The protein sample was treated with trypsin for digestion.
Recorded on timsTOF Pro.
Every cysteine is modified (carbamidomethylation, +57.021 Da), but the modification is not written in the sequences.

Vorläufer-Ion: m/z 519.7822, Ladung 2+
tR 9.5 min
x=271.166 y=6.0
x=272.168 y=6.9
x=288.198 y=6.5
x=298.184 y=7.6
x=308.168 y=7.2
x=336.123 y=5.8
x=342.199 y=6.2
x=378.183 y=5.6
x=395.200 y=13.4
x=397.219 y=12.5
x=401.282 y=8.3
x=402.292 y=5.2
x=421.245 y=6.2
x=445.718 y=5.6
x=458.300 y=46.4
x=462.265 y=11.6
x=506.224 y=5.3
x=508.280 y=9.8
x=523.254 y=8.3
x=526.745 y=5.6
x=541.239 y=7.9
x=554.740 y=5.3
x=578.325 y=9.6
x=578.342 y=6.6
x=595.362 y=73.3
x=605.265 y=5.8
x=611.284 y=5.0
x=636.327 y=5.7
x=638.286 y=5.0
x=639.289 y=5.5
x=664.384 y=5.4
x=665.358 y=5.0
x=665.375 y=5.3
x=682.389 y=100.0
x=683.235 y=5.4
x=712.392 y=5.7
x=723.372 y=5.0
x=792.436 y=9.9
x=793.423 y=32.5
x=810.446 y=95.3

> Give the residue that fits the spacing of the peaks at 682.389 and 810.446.
The gap amounts to 128.057; the matching residue is glutamine (Q) at residue mass 128.059.

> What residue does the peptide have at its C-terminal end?
Arginine (R)

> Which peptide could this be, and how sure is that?
DIQSHGIIR - confident

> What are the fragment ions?
288.198 [y2], 298.184 [y5++], 308.168 [HGI internal], 395.200 [SHGI internal], 397.219 [y7-NH3++], 401.282 [y3], 458.300 [y4], 462.265 [y8++], 578.342 [y5-NH3], 595.362 [y5], 638.286 [b6], 664.384 [y6-H2O], 665.375 [y6-NH3], 682.389 [y6], 792.436 [y7-H2O], 793.423 [y7-NH3], 810.446 [y7]